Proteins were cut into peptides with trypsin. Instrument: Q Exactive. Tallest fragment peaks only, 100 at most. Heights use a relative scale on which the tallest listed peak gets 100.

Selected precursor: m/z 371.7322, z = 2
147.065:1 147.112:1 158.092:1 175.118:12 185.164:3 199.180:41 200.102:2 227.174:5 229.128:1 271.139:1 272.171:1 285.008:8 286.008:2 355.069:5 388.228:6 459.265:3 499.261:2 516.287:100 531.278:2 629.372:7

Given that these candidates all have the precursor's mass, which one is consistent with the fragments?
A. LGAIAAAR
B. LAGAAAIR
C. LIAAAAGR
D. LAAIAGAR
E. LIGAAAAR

LIGAAAAR, listed as E. Matching b and y ions: 3 for A, 2 for B, 4 for C, 2 for D and 6 for E.

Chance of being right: 0.95
Annotation: 158.092: y1-NH3, 175.118: y1, 199.180: a2, 200.102: int GAA, 227.174: b2, 229.128: y2-NH3, 271.139: int GAAA, 388.228: y4, 459.265: y5, 499.261: y6-NH3, 516.287: y6, 629.372: y7